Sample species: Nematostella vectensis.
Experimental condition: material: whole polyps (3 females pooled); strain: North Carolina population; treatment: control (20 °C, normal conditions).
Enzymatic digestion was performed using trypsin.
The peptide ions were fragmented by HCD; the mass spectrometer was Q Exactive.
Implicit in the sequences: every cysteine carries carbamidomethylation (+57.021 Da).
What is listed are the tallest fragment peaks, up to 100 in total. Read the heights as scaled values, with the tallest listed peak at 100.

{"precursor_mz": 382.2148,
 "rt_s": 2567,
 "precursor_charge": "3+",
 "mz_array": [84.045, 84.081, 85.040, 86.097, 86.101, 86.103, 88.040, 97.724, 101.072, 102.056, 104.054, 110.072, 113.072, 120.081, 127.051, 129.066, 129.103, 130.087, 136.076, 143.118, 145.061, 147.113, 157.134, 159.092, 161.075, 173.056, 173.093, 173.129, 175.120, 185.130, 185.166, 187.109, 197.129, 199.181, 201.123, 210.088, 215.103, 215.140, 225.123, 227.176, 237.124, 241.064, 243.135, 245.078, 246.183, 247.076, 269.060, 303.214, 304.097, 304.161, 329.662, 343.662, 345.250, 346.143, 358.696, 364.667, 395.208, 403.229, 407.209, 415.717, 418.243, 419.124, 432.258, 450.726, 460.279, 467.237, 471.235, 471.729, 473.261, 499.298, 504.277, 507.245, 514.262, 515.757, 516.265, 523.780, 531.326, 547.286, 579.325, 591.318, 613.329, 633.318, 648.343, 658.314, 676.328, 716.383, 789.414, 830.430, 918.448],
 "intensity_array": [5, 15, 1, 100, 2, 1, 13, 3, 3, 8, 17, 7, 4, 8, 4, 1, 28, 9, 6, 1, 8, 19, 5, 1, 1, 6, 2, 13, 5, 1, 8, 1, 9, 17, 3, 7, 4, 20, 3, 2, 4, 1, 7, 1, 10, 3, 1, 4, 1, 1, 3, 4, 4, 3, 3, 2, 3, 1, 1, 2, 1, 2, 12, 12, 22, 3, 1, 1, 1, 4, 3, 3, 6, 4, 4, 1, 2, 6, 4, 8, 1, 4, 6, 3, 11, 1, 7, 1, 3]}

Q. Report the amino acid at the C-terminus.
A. Lysine (K)

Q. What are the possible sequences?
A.
  LIEIEDERK - secure

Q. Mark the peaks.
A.
84.045: immonium E-H2O
84.081: immonium K-NH3
86.097: immonium L/I
88.040: immonium D
102.056: immonium E
129.103: y_1-H2O+
130.087: y_1-NH3+
147.113: y_1+
199.181: a_2+
227.176: b_2+
303.214: y_2+
329.662: y_5-H2O++
395.208: y_6++
432.258: y_3+
450.726: y_7-H2O++
547.286: y_4+
658.314: y_5-H2O+
676.328: y_5+
789.414: y_6+
918.448: y_7+

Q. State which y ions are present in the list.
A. y1, y2, y3, y4, y5, y6 and y7.

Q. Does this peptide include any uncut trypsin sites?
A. 1, on the C-terminal side of R8.

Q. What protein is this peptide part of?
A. 40S ribosomal protein S6 (NEMVEDRAFT_v1g245093, A7SGC3), residues 15 to 23.

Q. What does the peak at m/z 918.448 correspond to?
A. mz=918.448; ion=y_7+; description=the last 7 residues (EIEDERK), charge 1+